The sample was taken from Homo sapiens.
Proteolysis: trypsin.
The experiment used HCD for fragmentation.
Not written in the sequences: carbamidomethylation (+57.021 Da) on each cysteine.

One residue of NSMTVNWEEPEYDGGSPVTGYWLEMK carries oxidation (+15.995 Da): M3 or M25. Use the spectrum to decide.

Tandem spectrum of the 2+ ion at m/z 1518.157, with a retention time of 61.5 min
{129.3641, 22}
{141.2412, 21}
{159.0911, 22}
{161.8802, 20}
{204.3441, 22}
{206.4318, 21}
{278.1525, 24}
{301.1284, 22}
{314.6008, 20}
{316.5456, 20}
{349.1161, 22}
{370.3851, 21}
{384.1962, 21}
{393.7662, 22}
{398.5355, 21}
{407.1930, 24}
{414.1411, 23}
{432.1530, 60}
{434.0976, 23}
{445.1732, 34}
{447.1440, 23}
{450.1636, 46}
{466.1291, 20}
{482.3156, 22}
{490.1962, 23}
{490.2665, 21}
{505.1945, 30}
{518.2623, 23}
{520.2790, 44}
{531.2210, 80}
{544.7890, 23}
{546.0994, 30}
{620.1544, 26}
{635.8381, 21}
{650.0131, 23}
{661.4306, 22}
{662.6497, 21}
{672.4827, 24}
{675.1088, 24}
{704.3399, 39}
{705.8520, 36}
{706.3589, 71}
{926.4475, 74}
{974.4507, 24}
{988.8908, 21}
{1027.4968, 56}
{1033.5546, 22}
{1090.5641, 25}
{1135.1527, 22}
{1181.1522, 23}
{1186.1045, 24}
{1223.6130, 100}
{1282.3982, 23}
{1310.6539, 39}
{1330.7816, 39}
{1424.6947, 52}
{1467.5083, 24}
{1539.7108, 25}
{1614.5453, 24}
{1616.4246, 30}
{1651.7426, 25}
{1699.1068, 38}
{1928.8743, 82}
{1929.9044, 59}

NSM[Oxidation]TVNWEEPEYDGGSPVTGYWLEMK, with M3 as the site. Agreement with y(7)+ at 926.4475, y(10)+ at 1223.6130 and y(17)+ at 1928.8743 is found for M3 but not for M25.

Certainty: confident
Fragment annotation: y(2)+ +MK at 278.1525, y(3)+ +E at 407.1930, y(4)+ +L at 520.2790, y(5)+ +W at 706.3589, y(7)+ +GY at 926.4475, y(8)+ +T at 1027.4968, y(10)+ +PV at 1223.6130, y(11)+ +S at 1310.6539, y(13)+ +GG at 1424.6947, y(14)+ +D at 1539.7108, y(17)+ +PEY at 1928.8743, b(3)+ +NSM[Oxidation] at 349.1161, b(4)+ +T at 450.1636, y(13)-NH3++ at 704.3399, b(4)-H2O+ at 432.1530, b(5)-H2O+ at 531.2210, int. NW at 301.1284, int. WEE at 445.1732, int. PEYD at 505.1945, int. PVTGY at 518.2623, Imm-W at 159.0911